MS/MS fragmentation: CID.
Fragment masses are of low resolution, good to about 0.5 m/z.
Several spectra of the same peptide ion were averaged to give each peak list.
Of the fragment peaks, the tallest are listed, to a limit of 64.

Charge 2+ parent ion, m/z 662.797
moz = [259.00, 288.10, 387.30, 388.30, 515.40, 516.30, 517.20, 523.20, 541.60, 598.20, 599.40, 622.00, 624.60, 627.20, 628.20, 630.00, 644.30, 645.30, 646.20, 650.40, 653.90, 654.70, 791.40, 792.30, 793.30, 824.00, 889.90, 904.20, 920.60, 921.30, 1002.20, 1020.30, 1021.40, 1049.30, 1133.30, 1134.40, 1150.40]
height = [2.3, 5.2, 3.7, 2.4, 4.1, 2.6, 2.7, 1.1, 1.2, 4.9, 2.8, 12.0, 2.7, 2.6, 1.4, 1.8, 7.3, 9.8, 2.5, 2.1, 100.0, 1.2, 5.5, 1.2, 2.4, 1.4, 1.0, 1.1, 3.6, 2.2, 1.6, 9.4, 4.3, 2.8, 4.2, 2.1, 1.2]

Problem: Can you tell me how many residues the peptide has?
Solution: 10 residues.

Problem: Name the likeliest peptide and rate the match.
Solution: QM[+15.9949]EEEM[+15.9949]QVLR (99%)

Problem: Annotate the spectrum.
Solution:
288.10	y2
515.40	y4
791.40	y6
920.60	y7
1150.40	b9
644.30	y5-H2O
259.00	b2-NH3
517.20	b4-NH3
793.30	b6-NH3
921.30	b7-NH3
1020.30	b8-NH3
645.30	b5-H2O or y5-NH3
653.90	parent-H2O²⁺
1021.40	b8-NH3+i

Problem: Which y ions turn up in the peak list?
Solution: y2, y4, y6 and y7.

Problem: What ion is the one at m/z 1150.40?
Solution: m/z 1150.40 = b9; the first 9 residues (QMEEEMQVL), charge 1+.